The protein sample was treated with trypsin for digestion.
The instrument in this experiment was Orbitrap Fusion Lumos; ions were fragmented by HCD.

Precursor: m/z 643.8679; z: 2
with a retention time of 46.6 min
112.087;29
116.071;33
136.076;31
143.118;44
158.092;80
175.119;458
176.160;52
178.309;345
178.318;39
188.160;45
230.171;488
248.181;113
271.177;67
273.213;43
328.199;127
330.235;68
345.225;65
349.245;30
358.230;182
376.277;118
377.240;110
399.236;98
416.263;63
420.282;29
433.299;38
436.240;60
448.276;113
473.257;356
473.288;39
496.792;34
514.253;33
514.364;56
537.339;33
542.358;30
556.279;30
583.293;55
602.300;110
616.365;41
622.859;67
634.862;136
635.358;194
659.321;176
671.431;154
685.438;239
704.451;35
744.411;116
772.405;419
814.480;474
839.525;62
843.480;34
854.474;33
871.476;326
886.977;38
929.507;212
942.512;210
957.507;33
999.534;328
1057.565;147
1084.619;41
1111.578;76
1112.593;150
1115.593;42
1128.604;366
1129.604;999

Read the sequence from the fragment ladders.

The 2+ precursor at m/z 643.8679 corresponds to a neutral mass of 1285.721 Da.

y ions: C-terminus first, starting mass water plus a proton (19.018):
y1 175.119: +156.101 = R
y3 345.225: +170.106 = a mass that would fit A + V, or G + L/I
y4 416.263: +71.038 = A
y 685.438: +269.175 = a mass that would fit L/I + R
y 814.480: +129.042 = E
y 929.507: +115.027 = D
Subtract the last y ion from the whole peptide (MH+): 357.22 = Q with the terminal +229.16

b series, N-terminal residue first, counted from a proton (1.007):
b1 358.230: +357.223 = Q with the terminal +229.16
b2 473.257: +115.027 = D
b3 602.300: +129.043 = E
b4 659.321: +57.021 = G
b5 772.405: +113.084 = L/I
b6 871.476: +99.071 = V
b7 942.512: +71.036 = A
b8 999.534: +57.022 = G
Taking water and the last b ion from MH+ leaves 269.18 = a mass that would fit L/I + R

b 999.534 plus y 175.119 differs from the neutral mass plus two protons by 113.08 = L/I

The match is [TMT6plex]-QDEGLVAGIR (calculated mass 1285.719 Da). Caveat: nothing in these steps tells L from I.

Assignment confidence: very high
Peaks accounted for: 175.119: y1 | 345.225: y3 | 416.263: y4 | 685.438: y7 | 814.480: y8 | 929.507: y9 | 358.230: b1 | 473.257: b2 | 602.300: b3 | 659.321: b4 | 772.405: b5 | 871.476: b6 | 942.512: b7 | 999.534: b8 | 158.092: y1-NH3 | 271.177: y2-NH3 | 328.199: y3-NH3 | 399.236: y4-NH3 | 330.235: a1 | 744.411: a5 | 843.480: a6 | 634.862: prec-H2O^2+ | 635.358: prec-NH3^2+ | 112.087: immonium R-NH3 | 230.171: intact tag